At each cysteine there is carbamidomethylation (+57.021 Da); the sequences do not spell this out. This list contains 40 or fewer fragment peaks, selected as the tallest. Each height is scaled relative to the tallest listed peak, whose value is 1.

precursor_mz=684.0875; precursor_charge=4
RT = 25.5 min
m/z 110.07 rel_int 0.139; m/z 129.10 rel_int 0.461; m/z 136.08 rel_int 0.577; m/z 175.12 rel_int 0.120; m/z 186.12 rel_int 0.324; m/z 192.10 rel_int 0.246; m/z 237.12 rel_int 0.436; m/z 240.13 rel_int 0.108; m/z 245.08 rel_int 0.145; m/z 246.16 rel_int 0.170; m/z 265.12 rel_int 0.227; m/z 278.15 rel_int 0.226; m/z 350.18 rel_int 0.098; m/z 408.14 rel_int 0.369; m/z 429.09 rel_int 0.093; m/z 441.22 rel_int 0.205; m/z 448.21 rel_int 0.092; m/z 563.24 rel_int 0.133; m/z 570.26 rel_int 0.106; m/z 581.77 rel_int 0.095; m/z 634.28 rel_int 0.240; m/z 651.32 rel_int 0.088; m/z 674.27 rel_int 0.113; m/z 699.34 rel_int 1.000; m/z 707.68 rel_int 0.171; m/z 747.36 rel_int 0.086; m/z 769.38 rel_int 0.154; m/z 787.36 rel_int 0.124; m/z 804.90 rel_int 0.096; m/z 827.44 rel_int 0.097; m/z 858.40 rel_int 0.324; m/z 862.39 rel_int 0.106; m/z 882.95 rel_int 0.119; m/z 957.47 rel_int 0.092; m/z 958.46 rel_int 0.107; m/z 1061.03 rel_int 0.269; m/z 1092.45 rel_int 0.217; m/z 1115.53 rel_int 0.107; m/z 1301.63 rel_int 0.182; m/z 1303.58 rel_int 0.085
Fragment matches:
y1 +R	175.12
y5	699.34
y5^2+	350.18
y6 +K	827.44
y8 +CQ	1115.53
y10 +SV	1301.63
y10^2+	651.32
y12^2+ +HV	769.38
y13^2+ +A	804.90
y15^2+ +GV	882.95
y18^2+ +PMQ	1061.03
y18^3+	707.68
b2 +YT	265.12
a2	237.12
int GK	186.12
imm H	110.07
imm Y	136.08
Top candidate: YTYGKPMQGVAHVSVCQKPYTYR
Match confidence: 90%
PTMs: only the fixed ones
Chemical formula: C123H185N33O34S2
Theoretical neutral mass: 2732.3203 Da
Species: Bos taurus
Stretches of unproven order: Y1-T2, Y3-K5, P6-Q8, G9-V10, H12-V13, S14-V15, C16-Q17, P19-Y22
Probable second peptide in the scan: GDRSEELAVNDDLADSDAR (3+, m/z 683.31): y2 246.16, y4 448.21, y6 634.28, b6 674.27, b7 787.36, b8 858.40, y8 862.39, b9 957.47

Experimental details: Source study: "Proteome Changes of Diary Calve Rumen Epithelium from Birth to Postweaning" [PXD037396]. Sampled organism(s): Bos taurus. Experimental condition: strain: Holstein; material: rumen epithelium. Proteins were digested with trypsin. Instrument and fragmentation method: Q Exactive HF, HCD.